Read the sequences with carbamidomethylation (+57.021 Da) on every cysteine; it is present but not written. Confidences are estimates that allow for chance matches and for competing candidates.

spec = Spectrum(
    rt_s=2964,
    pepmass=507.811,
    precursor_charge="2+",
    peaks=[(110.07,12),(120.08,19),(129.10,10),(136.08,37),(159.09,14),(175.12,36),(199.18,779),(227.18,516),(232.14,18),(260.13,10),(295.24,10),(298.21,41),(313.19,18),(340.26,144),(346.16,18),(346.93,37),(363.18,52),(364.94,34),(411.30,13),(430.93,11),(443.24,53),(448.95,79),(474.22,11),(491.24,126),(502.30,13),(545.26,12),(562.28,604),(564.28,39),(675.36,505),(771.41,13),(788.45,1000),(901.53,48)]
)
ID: LILLAQMGR
Estimated probability: 0.99
Also possible: none
Mods: none
Monoisotopic mass: 1013.6056 Da
Backbone bonds with an ion: 8 of 8
Precursor neutral mass: 1013.607 Da
Marked peaks: [(175.12, "y1"), (232.14, "y2"), (363.18, "y3"), (491.24, "y4"), (562.28, "y5"), (675.36, "y6"), (788.45, "y7"), (901.53, "y8"), (227.18, "b2"), (340.26, "b3"), (346.16, "y3-17"), (474.22, "y4-17"), (199.18, "a2"), (298.21, "int LLA"), (313.19, "int LAQ"), (411.30, "int ILLA")]

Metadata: The origin of the sample is Homo sapiens. Fragmentation = HCD.